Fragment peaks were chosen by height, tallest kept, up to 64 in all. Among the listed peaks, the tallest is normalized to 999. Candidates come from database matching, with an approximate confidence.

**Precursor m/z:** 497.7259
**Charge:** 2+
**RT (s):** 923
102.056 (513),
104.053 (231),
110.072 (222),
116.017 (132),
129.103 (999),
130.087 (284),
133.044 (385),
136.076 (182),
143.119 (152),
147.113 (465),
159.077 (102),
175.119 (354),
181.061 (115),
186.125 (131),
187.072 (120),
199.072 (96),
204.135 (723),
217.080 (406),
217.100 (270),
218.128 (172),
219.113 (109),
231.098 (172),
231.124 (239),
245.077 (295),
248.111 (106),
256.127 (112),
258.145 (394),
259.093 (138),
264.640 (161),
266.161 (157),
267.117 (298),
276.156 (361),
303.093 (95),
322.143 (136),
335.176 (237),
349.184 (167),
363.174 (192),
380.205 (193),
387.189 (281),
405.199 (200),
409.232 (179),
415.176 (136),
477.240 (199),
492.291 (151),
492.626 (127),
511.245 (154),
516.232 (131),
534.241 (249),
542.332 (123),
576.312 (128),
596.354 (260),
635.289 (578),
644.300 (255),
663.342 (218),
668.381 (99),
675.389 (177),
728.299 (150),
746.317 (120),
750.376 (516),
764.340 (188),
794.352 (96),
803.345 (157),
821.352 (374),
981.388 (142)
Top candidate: DESSVQSSR
Chance of being right: 99%
Formula: C37H63N13O19; Matched intensity: 19%; Bonds covered: 6 of 8; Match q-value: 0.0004; Organism: Homo sapiens; Neutral mass: 993.437 Da
Identified fragments: 102.056 (imm(E)), 175.119 (y1), 217.080 (a2), 245.077 (b2), 349.184 (y3), 477.240 (y4), 576.312 (y5), 663.342 (y6), 750.376 (y7)

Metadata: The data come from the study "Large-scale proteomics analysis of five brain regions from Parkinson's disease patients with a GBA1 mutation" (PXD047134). The sample analysed here came from Homo sapiens. Experimental condition: material: brain tissue; clinical group: idiopathic Parkinson's disease. Digest: trypsin. Fragmentation by HCD; spectra measured on Q Exactive HF.